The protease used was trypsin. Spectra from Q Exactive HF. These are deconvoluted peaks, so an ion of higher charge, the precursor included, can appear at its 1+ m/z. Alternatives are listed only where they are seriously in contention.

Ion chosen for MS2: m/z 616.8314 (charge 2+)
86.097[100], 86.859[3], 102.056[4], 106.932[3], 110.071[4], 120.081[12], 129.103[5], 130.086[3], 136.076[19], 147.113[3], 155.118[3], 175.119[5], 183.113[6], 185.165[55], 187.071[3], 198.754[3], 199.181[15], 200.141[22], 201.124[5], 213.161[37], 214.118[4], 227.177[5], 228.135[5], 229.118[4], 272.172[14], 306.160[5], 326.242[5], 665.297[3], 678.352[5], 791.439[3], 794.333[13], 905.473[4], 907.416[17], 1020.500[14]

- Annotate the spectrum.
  [(86.097, "imm. L/I"), (102.056, "imm. E"), (175.119, "y1"), (185.165, "a2"), (199.181, "int(LL-CO)"), (213.161, "b2"), (227.177, "int(LL)"), (306.160, "y2"), (326.242, "b3"), (665.297, "y5"), (794.333, "y6"), (907.416, "y7"), (1020.500, "y8")]

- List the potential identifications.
  LVLLETEEMR - 0.99

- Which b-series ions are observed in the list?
  b2 and b3.

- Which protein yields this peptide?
  Major facilitator superfamily (MFS) profile domain-containing protein (SMACR_01480, A0A8S8ZND5), residues 287 to 296.

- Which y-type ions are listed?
  y1, y2, y5, y6, y7 and y8.